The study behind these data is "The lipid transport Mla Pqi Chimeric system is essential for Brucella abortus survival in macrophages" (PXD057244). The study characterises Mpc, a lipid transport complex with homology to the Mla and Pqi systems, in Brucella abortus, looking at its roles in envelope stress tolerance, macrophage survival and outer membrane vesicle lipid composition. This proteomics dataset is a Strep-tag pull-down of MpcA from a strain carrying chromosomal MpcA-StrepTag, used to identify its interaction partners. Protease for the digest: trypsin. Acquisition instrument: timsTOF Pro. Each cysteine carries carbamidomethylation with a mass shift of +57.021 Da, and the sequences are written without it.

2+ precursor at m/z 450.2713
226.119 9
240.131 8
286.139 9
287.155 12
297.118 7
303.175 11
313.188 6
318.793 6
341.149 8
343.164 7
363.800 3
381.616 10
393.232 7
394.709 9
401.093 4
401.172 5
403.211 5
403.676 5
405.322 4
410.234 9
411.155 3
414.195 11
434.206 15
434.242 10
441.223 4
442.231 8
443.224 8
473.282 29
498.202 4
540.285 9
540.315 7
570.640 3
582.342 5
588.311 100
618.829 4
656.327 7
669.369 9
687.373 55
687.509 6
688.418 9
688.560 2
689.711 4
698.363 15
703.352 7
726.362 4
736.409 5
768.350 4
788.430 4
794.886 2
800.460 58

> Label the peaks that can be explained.
303.175 -> y3 +GAR, 473.282 -> y5 +AV, 588.311 -> y6 +D, 687.373 -> y7 +V, 800.460 -> y8 +L, 669.369 -> y7-H2O, 286.139 -> int. VDA

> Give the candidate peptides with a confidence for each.
VLVDAVGAR [almost certain, 99%]

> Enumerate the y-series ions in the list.
y3, y5, y6, y7 and y8.

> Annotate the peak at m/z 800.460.
m/z 800.460 is identified as y8, representing the last 8 residues (LVDAVGAR), charge 1+.